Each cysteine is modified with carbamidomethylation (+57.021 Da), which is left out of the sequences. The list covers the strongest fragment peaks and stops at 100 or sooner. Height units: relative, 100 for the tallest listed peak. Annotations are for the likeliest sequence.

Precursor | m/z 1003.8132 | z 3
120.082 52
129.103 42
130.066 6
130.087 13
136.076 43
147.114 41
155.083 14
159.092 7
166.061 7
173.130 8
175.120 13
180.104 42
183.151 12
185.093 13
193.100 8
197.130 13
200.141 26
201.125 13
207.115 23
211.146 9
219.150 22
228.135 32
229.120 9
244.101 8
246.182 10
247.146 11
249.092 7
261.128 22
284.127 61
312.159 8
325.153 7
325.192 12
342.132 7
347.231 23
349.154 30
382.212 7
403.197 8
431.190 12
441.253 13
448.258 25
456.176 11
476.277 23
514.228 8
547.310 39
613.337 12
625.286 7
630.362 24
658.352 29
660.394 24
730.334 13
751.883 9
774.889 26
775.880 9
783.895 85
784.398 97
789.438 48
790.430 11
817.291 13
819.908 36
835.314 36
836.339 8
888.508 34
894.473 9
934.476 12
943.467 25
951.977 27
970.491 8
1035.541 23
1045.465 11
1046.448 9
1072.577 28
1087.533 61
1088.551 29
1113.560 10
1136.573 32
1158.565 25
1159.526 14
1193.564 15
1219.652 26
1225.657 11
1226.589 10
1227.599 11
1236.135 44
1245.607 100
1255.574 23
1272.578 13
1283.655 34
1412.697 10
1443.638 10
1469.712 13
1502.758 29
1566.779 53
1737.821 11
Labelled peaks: 147.114 [y1]; 246.182 [y2]; 347.231 [y3]; 476.277 [y4]; 547.310 [y5]; 660.394 [y6]; 789.438 [y7]; 888.508 [y8]; 1035.541 [y9]; 1136.573 [y10]; 1283.655 [y11]; 1412.697 [y12]; 1469.712 [y13]; 1566.779 [y14]; 783.895 [y14^2]; 1737.821 [y16]; 261.128 [b2]; 835.314 [b8]; 1045.465 [b10]; 1272.578 [b12]; 1443.638 [b14]; 129.103 [y1-18]; 130.087 [y1-17]; 1219.652 [y11-64]; 774.889 [y14-18^2]; 1158.565 [y22-17^2]; 197.130 [b2-64]; 817.291 [b8-18]; 1255.574 [b12-17]; 284.127 [int PGE]; 382.212 [int GPIN]; 120.082 [imm F]; 784.398 [y14^2 13C]
Peptide: LM(+15.99)EGDDTGPINIGNPGEFTM(+15.99)VELAETVK (confident)
Mods: oxidation on M2 and oxidation on M20
Theoretical neutral mass: 3008.3995 Da
Matched intensity: 48%
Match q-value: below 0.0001
From protein: UDP-glucuronic acid decarboxylase 5 (UXS5, Q9SN95)
Location: 253-280
Protein's organism: Arabidopsis thaliana
Neutral mass: 3008.418 Da

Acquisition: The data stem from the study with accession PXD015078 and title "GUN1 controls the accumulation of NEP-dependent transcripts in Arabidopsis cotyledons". This sample is of Arabidopsis thaliana origin. Recorded for this sample: strain: Col-0; genotype: wild type; material: seedlings (cotyledons); treatment: lincomycin; time: 6 days after sowing; extract: soluble protein fraction. Digest: trypsin. Source instrument: Q Exactive.